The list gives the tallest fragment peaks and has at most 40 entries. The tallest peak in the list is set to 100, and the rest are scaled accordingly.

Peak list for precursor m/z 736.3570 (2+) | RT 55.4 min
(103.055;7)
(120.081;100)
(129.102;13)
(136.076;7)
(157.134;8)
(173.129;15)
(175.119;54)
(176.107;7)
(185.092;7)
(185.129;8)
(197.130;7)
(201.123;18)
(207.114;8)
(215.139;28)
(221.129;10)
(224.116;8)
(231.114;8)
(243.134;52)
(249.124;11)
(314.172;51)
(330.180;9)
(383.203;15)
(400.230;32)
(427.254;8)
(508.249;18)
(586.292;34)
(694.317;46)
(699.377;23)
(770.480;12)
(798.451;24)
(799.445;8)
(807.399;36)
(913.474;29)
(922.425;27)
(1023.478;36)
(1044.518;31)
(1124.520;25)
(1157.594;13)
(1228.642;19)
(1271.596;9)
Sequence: LSFTTDLGEFADR (confidence 0.99)
Modified residues: none; Formula: C65H98N16O23; Calculated monoisotopic mass: 1470.6991 Da; Precursor error: +0.3 ppm; Matched intensity: 48%; Protein match: 3-hydroxybutyryl-CoA dehydrogenase (OGH68_06625, A0ABY6I5A2); Residues whose order the peaks leave open: L1-S2, G8-E9, F10-D12
Annotated peaks: 120.081 is Imm-F; 173.129 is a2; 175.119 is y1; 201.123 is b2; 221.129 is int(FT-CO); 231.114 is int(FT-H2O); 249.124 is int(FT); 330.180 is b3-H2O; 508.249 is y4; 694.317 is y6; 807.399 is y7; 922.425 is y8; 1023.478 is y9; 1124.520 is y10; 1271.596 is y11
Apparently also in the isolation window: IEALMDVLGEPQR [z=2] - 243.134 is b2; 314.172 is b3; 400.230 is y3; 427.254 is b4; 586.292 is y5; 699.377 is y6; 798.451 is y7; 913.474 is y8; 1044.518 is y9; 1157.594 is y10; 1228.642 is y11

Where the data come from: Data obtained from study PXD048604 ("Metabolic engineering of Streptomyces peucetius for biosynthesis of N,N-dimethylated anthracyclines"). The biological material was derived from Streptomyces peucetius subsp. caesius. Enzymatic digestion was performed using trypsin. Setup: Q Exactive HF, HCD.